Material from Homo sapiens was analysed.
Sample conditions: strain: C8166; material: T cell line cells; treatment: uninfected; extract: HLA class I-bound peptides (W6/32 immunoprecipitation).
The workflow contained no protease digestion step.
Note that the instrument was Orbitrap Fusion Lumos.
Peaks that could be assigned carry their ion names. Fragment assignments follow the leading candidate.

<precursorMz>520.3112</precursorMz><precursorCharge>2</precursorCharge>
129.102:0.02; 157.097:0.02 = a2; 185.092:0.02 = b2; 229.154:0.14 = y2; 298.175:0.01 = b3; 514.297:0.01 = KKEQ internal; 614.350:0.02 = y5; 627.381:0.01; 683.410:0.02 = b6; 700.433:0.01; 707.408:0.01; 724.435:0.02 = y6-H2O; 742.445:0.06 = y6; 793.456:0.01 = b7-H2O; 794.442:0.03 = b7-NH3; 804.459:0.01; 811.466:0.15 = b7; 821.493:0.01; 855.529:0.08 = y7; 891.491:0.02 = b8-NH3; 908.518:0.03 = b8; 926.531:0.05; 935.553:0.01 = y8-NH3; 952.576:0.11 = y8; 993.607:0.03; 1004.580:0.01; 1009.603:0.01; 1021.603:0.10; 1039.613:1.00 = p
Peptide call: SPLKKEQPL
Assignment confidence: 99%
PTMs: none
Calculated mass: 1038.6073 Da
Error: +0.5 ppm
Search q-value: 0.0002
Organism: Homo sapiens
Neutral mass: 1038.608 Da
Residues the ladder does not order: K5-E6